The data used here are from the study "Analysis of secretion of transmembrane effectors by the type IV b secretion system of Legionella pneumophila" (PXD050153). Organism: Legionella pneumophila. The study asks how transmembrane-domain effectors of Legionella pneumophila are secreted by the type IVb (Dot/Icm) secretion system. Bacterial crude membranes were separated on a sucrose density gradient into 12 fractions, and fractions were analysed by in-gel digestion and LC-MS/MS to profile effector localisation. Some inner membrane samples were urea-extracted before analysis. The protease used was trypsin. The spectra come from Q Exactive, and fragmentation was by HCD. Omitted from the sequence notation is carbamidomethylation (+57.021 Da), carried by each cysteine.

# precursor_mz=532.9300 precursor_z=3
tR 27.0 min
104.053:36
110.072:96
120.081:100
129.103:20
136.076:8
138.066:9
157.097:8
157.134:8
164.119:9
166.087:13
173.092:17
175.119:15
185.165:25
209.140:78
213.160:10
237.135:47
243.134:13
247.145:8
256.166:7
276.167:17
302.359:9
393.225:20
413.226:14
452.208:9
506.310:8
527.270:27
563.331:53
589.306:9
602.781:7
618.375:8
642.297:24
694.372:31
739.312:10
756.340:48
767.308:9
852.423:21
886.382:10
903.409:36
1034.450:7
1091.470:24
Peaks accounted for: 175.119 (y1+ +R), 276.167 (y2+ +T), 413.226 (y3+ +H), 527.270 (y4+ +N), 642.297 (y5+ +D), 756.340 (y6+ +N), 903.409 (y7+ +F), 452.208 (y7++), 1034.450 (y8+ +M), 1091.470 (y9+ +G), 602.781 (y10++ +L), 237.135 (b2+ +HV), 393.225 (b4+ +GV), 506.310 (b5+ +L), 563.331 (b6+ +G), 694.372 (b7+ +M), 739.312 (y6-NH3+), 886.382 (y7-NH3+), 209.140 (a2+), 129.103 (internal-VG-CO), 157.097 (internal-VG), 185.165 (internal-VL-CO), 213.160 (internal-VL), 256.166 (internal-VGV), 104.053 (Imm-M), 110.072 (Imm-H), 120.081 (Imm-F)
Potential peptides:
1. HVGVLGMFNDNHTR: 99%
Molecular formula: C68H105N23O20S
Calculated mass: 1595.7627 Da
Error: +3.4 ppm
Matched intensity: 85%
Bond coverage: 11 of 13
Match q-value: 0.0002
Observed mass: 1595.768 Da
Peptide ends: one end was not made by the enzyme
Stretches of unproven order: H1-V2, G3-V4